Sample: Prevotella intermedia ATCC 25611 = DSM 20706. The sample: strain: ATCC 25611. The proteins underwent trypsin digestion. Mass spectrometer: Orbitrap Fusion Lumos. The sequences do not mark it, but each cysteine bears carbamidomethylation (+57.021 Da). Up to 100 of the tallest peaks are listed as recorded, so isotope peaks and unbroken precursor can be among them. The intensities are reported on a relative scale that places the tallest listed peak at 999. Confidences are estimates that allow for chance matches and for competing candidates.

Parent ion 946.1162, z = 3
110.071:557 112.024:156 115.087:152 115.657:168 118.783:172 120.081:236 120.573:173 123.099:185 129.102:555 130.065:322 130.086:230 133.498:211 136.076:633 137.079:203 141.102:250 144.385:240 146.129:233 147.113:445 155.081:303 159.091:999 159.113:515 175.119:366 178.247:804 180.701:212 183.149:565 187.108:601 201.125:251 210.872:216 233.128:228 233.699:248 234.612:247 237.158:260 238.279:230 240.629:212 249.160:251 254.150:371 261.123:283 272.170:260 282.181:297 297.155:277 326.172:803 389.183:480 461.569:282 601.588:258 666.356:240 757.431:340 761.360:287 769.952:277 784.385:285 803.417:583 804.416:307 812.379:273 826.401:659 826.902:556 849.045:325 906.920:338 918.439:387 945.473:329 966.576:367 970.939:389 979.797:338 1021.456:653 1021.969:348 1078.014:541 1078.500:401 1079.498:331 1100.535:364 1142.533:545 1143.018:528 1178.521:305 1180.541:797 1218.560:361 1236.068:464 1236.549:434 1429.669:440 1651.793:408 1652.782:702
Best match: VGPLDAELTECPNFLM[Dioxidation]VDHKEFSR - low
Precursor neutral mass: 2835.327 Da
Annotation: Imm-H (110.071), Imm-F (120.081), a2 (129.102), y1 (175.119), b3 (254.150), y4-NH3++ (261.123), internal-PLD (326.172), y5 (666.356), y6 (803.417), y6 13C (804.416), y13++ (826.401), y13++ 13C (826.902), y7 (918.439), y15++ (970.939), y16++ (1021.456), y17++ (1078.014), y18++ (1142.533), y9 (1180.541), y13 (1651.793), y13 13C (1652.782)